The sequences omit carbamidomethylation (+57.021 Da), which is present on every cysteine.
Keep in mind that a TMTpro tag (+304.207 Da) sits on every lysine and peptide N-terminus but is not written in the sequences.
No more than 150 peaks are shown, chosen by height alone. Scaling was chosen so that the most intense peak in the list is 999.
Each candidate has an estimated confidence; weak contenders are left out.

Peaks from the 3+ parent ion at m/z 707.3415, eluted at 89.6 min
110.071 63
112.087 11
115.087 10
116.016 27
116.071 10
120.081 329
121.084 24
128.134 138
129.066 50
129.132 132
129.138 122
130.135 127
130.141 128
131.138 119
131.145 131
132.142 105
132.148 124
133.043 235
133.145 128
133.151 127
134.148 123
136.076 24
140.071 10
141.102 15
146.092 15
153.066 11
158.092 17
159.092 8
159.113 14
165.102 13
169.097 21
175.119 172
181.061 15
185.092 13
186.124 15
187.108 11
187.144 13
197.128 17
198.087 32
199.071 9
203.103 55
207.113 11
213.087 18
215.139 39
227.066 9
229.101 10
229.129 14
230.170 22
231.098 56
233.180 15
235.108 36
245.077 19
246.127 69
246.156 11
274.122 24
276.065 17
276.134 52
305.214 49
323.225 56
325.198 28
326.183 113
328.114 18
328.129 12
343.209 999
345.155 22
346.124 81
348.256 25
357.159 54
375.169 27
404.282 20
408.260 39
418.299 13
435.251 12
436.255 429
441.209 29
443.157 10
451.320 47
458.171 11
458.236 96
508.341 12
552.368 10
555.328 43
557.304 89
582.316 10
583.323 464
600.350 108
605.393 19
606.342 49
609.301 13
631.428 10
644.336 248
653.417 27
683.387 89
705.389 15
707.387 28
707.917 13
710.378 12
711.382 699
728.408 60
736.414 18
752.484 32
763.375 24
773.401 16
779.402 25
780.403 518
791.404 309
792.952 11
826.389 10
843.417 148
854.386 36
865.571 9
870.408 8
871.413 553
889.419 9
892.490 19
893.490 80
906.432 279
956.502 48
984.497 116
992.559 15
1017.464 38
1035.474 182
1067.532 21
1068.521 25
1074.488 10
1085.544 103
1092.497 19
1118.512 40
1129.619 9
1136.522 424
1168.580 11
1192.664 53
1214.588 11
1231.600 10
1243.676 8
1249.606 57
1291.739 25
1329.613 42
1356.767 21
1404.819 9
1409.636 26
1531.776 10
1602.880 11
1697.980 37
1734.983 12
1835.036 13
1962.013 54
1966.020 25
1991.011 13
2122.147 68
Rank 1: MFQCITEDFSVDPAR - high, 99%
Modifications: only the fixed ones | Chemical formula: C86[13C]7H143N21[15N]2O29S2 | Monoisotopic mass: 2119.0039 Da | Mass error: -0.6 ppm | Matched intensity: 80% | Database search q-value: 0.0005 | Protein match: Chronophin (Pdxp, Q8VD52) | Observed mass: 2119.003 Da | Specificity: one end was not made by the enzyme | Order not shown by the fragments: none
Peaks accounted for: 175.119 -> y1; 246.156 -> y2; 343.209 -> y3; 458.236 -> y4; 557.304 -> y5; 644.336 -> y6; 791.404 -> y7; 906.432 -> y8; 1035.474 -> y9; 1136.522 -> y10; 1249.606 -> y11; 1409.636 -> y12; 436.255 -> b1; 583.323 -> b2; 711.382 -> b3; 871.413 -> b4; 984.497 -> b5; 1085.544 -> b6; 1214.588 -> b7; 1329.613 -> b8; 158.092 -> y1-NH3; 229.129 -> y2-NH3; 325.198 -> y3-H2O; 326.183 -> y3-NH3; 441.209 -> y4-NH3; 773.401 -> y7-H2O; 1017.464 -> y9-H2O; 1118.512 -> y10-H2O; 1231.600 -> y11-H2O; 854.386 -> b4-NH3; 1067.532 -> b6-H2O; 1068.521 -> b6-NH3; 408.260 -> a1; 555.328 -> a2; 683.387 -> a3; 843.417 -> a4; 956.502 -> a5; 141.102 -> internal PA-CO; 159.113 -> internal SV-CO; 169.097 -> internal PA; 185.092 -> internal DP-CO; 187.108 -> internal SV; 187.144 -> internal IT-CO; 197.128 -> internal IT-H2O; 203.103 -> internal TE-CO; 207.113 -> internal FS-CO; 213.087 -> internal DP; 215.139 -> internal IT; 227.066 -> internal ED-H2O; 231.098 -> internal TE; 235.108 -> internal FS; 245.077 -> internal ED; 246.127 -> internal CI-CO; 274.122 -> internal CI; 276.134 -> internal FQ; 328.114 -> internal TED-H2O; 346.124 -> internal TED; 357.159 -> internal CIT-H2O; 375.169 -> internal CIT; 112.087 -> immonium R-NH3; 120.081 -> immonium F; 133.043 -> immonium C(cam); 305.214 -> intact tag; 128.134 -> reporter ion; 129.132 -> reporter ion; 129.138 -> reporter ion; 130.135 -> reporter ion; 130.141 -> reporter ion; 131.138 -> reporter ion; 131.145 -> reporter ion; 132.142 -> reporter ion; 132.148 -> reporter ion; 133.145 -> reporter ion; 133.151 -> reporter ion; 134.148 -> reporter ion; 121.084 -> immonium F isotope

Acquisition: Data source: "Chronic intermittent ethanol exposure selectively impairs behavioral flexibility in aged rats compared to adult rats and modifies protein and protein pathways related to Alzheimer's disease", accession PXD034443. Species: Rattus norvegicus. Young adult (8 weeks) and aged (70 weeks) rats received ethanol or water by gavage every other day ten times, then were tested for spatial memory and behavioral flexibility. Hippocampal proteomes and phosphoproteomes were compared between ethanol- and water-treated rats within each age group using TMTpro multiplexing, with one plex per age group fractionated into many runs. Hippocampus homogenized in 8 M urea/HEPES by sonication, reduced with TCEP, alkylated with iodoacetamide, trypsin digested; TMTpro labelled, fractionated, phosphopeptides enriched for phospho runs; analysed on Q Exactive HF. Conditions of this sample: material: hippocampus; time: aged (70 weeks old at start); tmt mix: ethanol gavage and water gavage rats; fraction: 1. Proteins were proteolysed with trypsin. Instrument = Q Exactive HF.